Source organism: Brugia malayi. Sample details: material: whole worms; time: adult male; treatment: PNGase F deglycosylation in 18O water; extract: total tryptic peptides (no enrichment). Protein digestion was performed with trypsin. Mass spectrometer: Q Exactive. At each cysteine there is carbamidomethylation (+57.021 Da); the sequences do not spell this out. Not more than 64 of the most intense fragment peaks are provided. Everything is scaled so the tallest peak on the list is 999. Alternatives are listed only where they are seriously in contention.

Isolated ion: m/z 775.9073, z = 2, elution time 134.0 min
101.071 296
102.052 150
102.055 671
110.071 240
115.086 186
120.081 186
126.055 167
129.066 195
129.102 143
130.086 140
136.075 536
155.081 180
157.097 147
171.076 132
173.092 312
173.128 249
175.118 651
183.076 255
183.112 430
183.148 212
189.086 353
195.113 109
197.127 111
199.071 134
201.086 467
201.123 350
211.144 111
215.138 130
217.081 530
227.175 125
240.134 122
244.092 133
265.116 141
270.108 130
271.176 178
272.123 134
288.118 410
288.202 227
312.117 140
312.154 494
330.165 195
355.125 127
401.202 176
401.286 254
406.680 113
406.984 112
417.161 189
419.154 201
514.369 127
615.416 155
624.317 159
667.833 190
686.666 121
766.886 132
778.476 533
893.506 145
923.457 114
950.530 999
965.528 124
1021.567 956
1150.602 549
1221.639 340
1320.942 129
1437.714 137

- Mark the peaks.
  175.118 is y1 +R, 288.202 is y2 +I, 401.286 is y3 +I, 514.369 is y4 +I, 615.416 is y5 +T, 778.476 is y6 +Y, 893.506 is y7 +D, 950.530 is y8 +G, 1021.567 is y9 +A, 1150.602 is y10 +E, 1221.639 is y11 +A, 1437.714 is y13 +SE, 201.123 is b2 +IS, 330.165 is b3 +E, 401.202 is b4 +A, 271.176 is y2-NH3, 183.112 is b2-H2O, 312.154 is b3-H2O, 173.128 is a2, 101.071 is int(AG-CO), 129.066 is int(AG), 173.092 is int(EA-CO), 183.076 is int(EA-H2O), 189.086 is int(SE-CO), 197.127 is int(TI-H2O), 199.071 is int(SE-H2O), 201.086 is int(EA), 215.138 is int(TI), 217.081 is int(SE), 227.175 is int(II), 244.092 is int(AGD), 265.116 is int(YT), 270.108 is int(SEA-H2O), 272.123 is int(AEA), 288.118 is int(SEA), 417.161 is int(SEAE), 102.055 is imm E, 136.075 is imm Y

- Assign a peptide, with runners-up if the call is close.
  ISEAEAGDYTIIIR
Reliability: 99%
Not ruled out: -

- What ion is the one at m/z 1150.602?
  Ion y10 is the peak at m/z 1150.602: the last 10 residues (EAGDYTIIIR), charge 1+.

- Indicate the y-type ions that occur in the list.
  y1, y2, y3, y4, y5, y6, y7, y8, y9, y10, y11 and y13.

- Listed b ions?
  b2, b3 and b4.